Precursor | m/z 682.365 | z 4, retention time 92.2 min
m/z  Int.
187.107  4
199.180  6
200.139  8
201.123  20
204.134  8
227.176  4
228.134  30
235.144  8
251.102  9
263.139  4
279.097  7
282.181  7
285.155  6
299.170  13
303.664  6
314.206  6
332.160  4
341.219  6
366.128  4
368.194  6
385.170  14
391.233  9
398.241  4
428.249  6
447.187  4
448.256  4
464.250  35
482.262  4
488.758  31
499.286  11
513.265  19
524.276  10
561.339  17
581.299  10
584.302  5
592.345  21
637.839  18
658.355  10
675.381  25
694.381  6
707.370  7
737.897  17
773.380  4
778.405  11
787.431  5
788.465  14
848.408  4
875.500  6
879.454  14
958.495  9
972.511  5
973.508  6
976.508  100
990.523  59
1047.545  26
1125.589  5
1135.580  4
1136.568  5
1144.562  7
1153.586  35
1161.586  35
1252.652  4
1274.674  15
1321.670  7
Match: KYVGLNLSDYVSIINAPTADKPYGK
Estimated probability: 99%
Intensity explained: 93%
Bonds covered: 20 of 24
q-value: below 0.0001
Observed mass: 2725.431 Da
Stretches of unproven order: K1-V3, P22-Y23, G24-K25
Assigned peaks: y2-NH3 (187.107), internal II-CO (199.180), internal LN-CO (200.139), internal LS (201.123), y2 (204.134), internal II (227.176), internal LN (228.134), internal YV-CO (235.144), internal DY-CO (251.102), internal YV (263.139), internal DY (279.097), internal GLN (285.155), internal INA (299.170), internal SII (314.206), internal LNL (341.219), internal SDY (366.128), internal PTAD (385.170), b3 (391.233), internal GLNL (398.241), internal LNLS (428.249), b4 (448.256), y4 (464.250), y9++ (488.758), internal PTADK (513.265), y10++ (524.276), b5 (561.339), y11++ (581.299), y5 (592.345), y12++ (637.839), b6-NH3 (658.355), b6 (675.381), y13++ (694.381), y6 (707.370), y14++ (737.897), y7 (778.405), y15++ (787.431), b7 (788.465), b8 (875.500), y8 (879.454), y9-H2O (958.495), b9-H2O (972.511), b9-H2O isotope (973.508), y9 (976.508), b9 (990.523), y10 (1047.545), a10 (1125.589), b10-H2O (1135.580), b10-NH3 (1136.568), y11-NH3 (1144.562), b10 (1153.586), y11 (1161.586), b11 (1252.652), y12 (1274.674), b12-H2O (1321.670)

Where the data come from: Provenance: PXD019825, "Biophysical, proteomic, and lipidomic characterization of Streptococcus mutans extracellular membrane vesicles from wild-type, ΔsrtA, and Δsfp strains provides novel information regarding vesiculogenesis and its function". Source species: Streptococcus mutans serotype C. The sample: material: cytoplasmic membrane; medium: Terleckyj defined medium; genotype: wild type. Digest: trypsin. Note that the instrument was Q Exactive HF.